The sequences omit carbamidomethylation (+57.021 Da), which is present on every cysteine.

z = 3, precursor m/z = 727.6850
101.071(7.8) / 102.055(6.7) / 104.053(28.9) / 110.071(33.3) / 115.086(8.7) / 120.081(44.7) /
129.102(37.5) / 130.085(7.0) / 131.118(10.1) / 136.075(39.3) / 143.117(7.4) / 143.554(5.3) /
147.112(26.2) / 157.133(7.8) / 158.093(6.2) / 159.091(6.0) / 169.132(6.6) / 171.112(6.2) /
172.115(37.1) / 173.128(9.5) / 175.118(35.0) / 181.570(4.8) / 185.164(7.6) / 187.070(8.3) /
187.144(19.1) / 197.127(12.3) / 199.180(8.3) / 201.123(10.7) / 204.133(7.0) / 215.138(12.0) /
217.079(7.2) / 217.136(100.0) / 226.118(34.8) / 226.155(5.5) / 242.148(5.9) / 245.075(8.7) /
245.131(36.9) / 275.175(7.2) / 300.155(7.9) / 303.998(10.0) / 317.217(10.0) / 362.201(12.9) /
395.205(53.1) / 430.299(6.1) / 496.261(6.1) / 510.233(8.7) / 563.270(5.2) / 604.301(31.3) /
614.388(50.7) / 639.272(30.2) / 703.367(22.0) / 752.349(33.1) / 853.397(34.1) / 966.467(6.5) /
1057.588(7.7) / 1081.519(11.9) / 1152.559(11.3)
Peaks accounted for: y1 +R at 175.118, y3 +YG at 395.205, y4 +D at 510.233, y5 +E at 639.272, y6 +L at 752.349, y7 +T at 853.397, y9 +DL at 1081.519, y10 +A at 1152.559, y1-NH3 at 158.093, IAD internal at 300.155, imm(E) at 102.055, imm(Y) at 136.075
Potential peptides: {"GGSDNDASLVIADLTLEDYGR": "very likely"}
PTMs: none; Molecular formula: C91H145N25O37; Error: +4.5 ppm; Share of listed intensity explained: 27%; Bond coverage: 8 of 20; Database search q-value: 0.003; Protein match: Hyaluronan and proteoglycan link protein 1 (HAPLN4, A0ABI7XVE4); Protein positions: 139-159; Organism: Felis catus; Neutral mass: 2180.033 Da; Residues whose order the peaks leave open: G1-I11, D13-L14, Y19-G20

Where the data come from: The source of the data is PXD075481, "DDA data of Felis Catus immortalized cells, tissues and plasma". Species: Felis catus. Tissue homogenized in 8 M urea, reduced (TCEP), alkylated (iodoacetamide), trypsin digested, C18 cleaned; nanoLC DDA on Q Exactive HF, mostly 4 h gradients, three replicate runs per tissue. Digestion: trypsin. Acquisition: HCD on Q Exactive HF.